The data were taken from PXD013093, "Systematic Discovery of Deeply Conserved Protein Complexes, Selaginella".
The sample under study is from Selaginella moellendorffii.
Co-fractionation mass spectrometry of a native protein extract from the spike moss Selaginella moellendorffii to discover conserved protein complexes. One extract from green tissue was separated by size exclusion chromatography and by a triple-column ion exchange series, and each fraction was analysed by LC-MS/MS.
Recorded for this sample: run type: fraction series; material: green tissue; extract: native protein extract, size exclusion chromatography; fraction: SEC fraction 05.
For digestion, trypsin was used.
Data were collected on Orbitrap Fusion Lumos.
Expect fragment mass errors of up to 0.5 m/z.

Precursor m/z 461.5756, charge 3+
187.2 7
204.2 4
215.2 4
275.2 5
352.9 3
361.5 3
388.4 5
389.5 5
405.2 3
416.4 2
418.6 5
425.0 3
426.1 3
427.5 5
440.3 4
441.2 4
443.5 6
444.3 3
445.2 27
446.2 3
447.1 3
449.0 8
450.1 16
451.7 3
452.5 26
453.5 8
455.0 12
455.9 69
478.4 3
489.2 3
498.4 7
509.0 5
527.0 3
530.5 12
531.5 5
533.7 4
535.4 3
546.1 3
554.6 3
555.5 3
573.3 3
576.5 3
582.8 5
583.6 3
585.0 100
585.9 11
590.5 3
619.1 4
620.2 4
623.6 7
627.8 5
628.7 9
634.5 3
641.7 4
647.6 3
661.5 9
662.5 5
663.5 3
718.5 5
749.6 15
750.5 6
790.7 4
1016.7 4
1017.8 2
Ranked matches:
1) HTKPEEMAAIAGK (confidence 99%)
Precursor mass error: +1.9 ppm
Matched intensity: 29%
Bonds covered: 9 of 12
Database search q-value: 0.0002
Measured neutral mass: 1381.705 Da
Order not fixed by the main ion series: T2-K3, P4-E5
Assignments:
187.2 7 none
204.2 4 y2
215.2 4 none
275.2 5 y3
352.9 3 none
361.5 3 none
388.4 5 y4
389.5 5 none
405.2 3 none
416.4 2 none
418.6 5 none
425.0 3 none
426.1 3 none
427.5 5 b7 2+
440.3 4 none
441.2 4 none
443.5 6 none
444.3 3 none
445.2 27 none
446.2 3 none
447.1 3 none
449.0 8 none
450.1 16 none
451.7 3 none
452.5 26 none
453.5 8 none
455.0 12 none
455.9 69 prec-H2O 3+
478.4 3 none
489.2 3 none
498.4 7 b9 2+
509.0 5 y10 2+
527.0 3 none
530.5 12 y6
531.5 5 y6 M+1
533.7 4 none
535.4 3 none
546.1 3 none
554.6 3 none
555.5 3 none
573.3 3 none
576.5 3 none
582.8 5 none
583.6 3 none
585.0 100 none
585.9 11 none
590.5 3 b11 2+
619.1 4 b12 2+
620.2 4 none
623.6 7 y12 2+
627.8 5 none
628.7 9 none
634.5 3 none
641.7 4 none
647.6 3 none
661.5 9 y7
662.5 5 none
663.5 3 none
718.5 5 none
749.6 15 none
750.5 6 none
790.7 4 y8
1016.7 4 y10
1017.8 2 y10 M+1